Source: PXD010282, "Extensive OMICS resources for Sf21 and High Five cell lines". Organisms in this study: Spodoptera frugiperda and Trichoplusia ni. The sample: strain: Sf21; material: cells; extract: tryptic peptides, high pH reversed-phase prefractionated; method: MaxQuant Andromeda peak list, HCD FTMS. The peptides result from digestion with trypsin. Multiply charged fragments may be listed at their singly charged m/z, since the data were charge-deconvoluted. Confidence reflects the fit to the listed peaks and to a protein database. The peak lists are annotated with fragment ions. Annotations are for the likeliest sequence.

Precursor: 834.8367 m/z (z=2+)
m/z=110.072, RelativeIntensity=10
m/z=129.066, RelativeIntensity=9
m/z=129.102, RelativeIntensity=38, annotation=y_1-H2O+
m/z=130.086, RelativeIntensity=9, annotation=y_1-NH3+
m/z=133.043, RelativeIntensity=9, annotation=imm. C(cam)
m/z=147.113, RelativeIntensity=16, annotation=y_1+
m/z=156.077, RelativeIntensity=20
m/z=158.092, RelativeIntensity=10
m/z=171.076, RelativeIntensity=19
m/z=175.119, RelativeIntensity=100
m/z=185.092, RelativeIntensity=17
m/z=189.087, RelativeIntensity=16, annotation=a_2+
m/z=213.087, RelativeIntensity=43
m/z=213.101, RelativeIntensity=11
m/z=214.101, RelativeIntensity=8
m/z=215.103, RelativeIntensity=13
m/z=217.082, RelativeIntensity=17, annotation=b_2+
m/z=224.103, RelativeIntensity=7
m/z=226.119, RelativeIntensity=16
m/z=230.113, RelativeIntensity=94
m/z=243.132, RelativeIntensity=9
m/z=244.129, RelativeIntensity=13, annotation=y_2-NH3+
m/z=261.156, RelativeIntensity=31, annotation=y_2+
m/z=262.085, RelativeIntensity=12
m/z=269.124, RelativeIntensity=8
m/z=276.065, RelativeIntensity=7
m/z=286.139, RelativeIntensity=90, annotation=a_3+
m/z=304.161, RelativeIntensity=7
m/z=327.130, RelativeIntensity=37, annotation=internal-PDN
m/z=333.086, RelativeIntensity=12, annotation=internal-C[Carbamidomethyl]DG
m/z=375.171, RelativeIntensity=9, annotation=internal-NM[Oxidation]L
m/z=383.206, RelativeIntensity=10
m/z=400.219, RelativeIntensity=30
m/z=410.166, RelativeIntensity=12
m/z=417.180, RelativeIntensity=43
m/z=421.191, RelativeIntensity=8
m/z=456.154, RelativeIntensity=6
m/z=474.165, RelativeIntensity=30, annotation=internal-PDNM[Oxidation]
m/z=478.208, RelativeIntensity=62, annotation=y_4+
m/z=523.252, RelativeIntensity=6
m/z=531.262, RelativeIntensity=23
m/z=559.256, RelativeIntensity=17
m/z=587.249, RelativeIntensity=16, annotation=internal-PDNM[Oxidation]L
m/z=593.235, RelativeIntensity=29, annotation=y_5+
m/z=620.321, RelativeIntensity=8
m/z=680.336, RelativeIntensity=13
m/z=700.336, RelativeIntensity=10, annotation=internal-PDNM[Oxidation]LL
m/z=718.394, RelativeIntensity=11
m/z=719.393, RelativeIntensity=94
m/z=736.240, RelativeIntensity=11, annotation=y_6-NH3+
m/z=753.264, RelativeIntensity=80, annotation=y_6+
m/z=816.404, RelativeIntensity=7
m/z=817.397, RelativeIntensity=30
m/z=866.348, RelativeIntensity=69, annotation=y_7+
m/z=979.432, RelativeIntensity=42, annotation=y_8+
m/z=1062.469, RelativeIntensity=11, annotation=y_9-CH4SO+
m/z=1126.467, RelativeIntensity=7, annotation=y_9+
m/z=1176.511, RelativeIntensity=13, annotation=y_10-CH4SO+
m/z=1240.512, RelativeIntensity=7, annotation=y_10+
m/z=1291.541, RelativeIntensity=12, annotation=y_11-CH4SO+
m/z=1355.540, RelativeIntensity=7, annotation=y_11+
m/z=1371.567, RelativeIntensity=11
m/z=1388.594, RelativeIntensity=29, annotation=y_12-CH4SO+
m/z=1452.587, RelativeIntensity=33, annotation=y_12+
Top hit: TDPDNM[Oxidation]LLC[Carbamidomethyl]DGC[Carbamidomethyl]NK
Est. probability: 0.99
Alternatives: none found
Modifications: oxidation on M6, carbamidomethylation on C9 and carbamidomethylation on C12
Chemical formula: C64H105N19O27S3
Calculated monoisotopic mass: 1667.6589 Da
Backbone bonds with an ion: 11 of 13
Neutral mass: 1667.659 Da
Residues the ladder does not order: T1-D2, G11-C12